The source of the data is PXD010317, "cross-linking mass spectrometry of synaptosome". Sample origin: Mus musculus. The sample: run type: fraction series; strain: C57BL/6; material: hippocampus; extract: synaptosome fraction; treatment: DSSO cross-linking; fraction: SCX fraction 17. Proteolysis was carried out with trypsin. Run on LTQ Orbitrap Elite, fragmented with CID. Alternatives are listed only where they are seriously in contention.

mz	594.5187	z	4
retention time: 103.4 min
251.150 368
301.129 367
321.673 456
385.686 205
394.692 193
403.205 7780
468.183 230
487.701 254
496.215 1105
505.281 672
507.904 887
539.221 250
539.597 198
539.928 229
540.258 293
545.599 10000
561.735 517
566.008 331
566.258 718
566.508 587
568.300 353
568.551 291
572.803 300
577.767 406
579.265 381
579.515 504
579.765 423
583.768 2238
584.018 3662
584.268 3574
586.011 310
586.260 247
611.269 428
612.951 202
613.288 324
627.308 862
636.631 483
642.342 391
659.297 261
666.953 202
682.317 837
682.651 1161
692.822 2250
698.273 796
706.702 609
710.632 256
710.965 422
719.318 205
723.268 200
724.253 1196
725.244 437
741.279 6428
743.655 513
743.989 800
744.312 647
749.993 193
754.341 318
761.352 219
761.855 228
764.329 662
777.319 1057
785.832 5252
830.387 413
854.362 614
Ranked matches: {"(+43.01)-ASEHASDIHMVSFDYHQMVK": "moderate"}
Fragment matches: 251.150 IH internal | 301.129 YH internal | 321.673 y5^2 | 394.692 y6-17^2 | 403.205 y6^2 | 468.183 b4 | 496.215 b9^2 | 505.281 y4 | 507.904 y12^3 | 539.221 b5 | 545.599 y13^3 | 561.735 b10^2 | 566.008 y19^4 | 566.258 y19^4+i | 566.508 y19^4+2i | 577.767 y9^2 | 611.269 b11^2 | 612.951 y15^3 | 613.288 y15^3+i | 627.308 y10^2 | 636.631 y16^3 | 642.342 y5 | 666.953 b17^3 | 682.317 y17^3 | 682.651 y17^3+i | 692.822 y11^2 | 710.632 b18^3 | 710.965 b18^3+i | 719.318 b13-18^2 | 723.268 b7-18 | 741.279 b7 | 743.655 b19^3 | 743.989 b19^3+i | 754.341 y19^3 | 761.352 y12^2 | 761.855 y12^2+i | 785.832 b14^2 | 854.362 b8